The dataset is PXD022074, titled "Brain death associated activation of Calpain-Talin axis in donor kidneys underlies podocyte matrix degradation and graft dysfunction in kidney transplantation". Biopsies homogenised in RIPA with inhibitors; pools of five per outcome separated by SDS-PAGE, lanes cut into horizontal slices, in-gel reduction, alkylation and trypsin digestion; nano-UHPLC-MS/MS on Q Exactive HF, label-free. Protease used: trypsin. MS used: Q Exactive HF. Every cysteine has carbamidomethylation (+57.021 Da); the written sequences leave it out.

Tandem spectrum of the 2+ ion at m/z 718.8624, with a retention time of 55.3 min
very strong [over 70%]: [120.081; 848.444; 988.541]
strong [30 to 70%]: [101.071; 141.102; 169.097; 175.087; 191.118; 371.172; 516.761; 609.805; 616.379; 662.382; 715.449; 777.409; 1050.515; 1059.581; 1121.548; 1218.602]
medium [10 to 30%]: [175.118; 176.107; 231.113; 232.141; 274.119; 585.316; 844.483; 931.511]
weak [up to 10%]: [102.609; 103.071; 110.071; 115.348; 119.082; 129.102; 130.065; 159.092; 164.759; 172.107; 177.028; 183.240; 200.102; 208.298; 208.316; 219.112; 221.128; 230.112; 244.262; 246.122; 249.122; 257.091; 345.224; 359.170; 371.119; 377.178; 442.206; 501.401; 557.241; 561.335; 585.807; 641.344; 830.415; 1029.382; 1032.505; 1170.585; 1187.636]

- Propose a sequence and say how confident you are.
  AFPAW[+15.9949]ADTSVLSR (confidence 90%)

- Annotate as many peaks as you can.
  120.081 (imm F) | 141.102 (int(PA-CO)) | 159.092 (imm W) | 169.097 (int(PA)) | 175.118 (y1) | 191.118 (a2) | 219.112 (b2) | 246.122 (int(AW[+15.9949]-CO)) | 274.119 (int(AW[+15.9949])) | 371.172 (int(PAW[+15.9949])) | 442.206 (int(PAW[+15.9949]A)) | 516.761 (y9-H2O++) | 561.335 (y5) | 609.805 (y11++) | 662.382 (y6) | 777.409 (y7) | 848.444 (y8) | 1032.505 (y9-H2O) | 1050.515 (y9) | 1121.548 (y10) | 1218.602 (y11)

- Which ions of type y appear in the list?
  y1, y5, y6, y7, y8, y9, y10 and y11.

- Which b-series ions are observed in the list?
  b2.

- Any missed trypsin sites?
  The peptide contains none.